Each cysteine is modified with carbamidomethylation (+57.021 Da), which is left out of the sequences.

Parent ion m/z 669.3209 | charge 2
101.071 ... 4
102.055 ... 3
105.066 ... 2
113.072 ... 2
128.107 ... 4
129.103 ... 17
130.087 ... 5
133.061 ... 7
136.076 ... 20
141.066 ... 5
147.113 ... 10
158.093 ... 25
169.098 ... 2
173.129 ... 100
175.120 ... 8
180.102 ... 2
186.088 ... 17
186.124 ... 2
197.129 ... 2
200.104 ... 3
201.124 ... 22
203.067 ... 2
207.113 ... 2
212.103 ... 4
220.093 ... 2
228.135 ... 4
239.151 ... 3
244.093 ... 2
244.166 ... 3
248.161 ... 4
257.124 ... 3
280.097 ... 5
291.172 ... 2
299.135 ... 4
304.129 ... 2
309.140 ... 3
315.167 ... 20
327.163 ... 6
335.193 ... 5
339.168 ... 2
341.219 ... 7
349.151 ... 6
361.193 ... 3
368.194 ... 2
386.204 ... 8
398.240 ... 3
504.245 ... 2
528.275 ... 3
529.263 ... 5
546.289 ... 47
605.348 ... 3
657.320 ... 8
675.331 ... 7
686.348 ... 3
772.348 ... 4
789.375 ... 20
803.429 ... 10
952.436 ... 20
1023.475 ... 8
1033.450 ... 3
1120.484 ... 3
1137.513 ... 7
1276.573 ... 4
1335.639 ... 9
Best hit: SINAYNEPNSTK, 99%
Modifications: none
Elemental formula: C56H88N16O22
Calculated mass: 1336.6259 Da
Error: +1.0 ppm
Bond coverage: 9 of 11
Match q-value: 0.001
Protein: SWI/SNF-related matrix-associated actin-dependent regulator of chromatin subfamily A member 5 (SMARCA5, O60264)
Species: Homo sapiens
Cleavage: one end was not made by the enzyme
Peaks accounted for:
* 102.055 = imm(E)
* 129.103 = y1-H2O
* 130.087 = y1-NH3
* 136.076 = imm(Y)
* 147.113 = y1
* 158.093 = internal NA-CO
* 173.129 = a2
* 186.088 = internal NA
* 201.124 = b2
* 212.103 = internal PN
* 228.135 = internal IN
* 244.093 = internal NE
* 248.161 = y2
* 299.135 = internal PNS
* 315.167 = b3
* 335.193 = y3
* 349.151 = internal NAY
* 368.194 = b4-H2O
* 386.204 = b4
* 528.275 = y5-H2O
* 529.263 = y5-NH3
* 546.289 = y5
* 657.320 = y6-H2O
* 675.331 = y6
* 772.348 = y7-NH3
* 789.375 = y7
* 952.436 = y8
* 1023.475 = y9
* 1120.484 = y10-NH3
* 1137.513 = y10

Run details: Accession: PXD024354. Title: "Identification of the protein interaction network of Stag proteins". The sample material stems from Homo sapiens. Experimental condition: strain: HCT116 RAD21-mAID-mClover OsTIR1; material: chromatin-bound protein immunoprecipitate. Digested with trypsin. Tandem mass spectra were obtained on Q Exactive. Note that fragments of known charge are reported as if singly charged.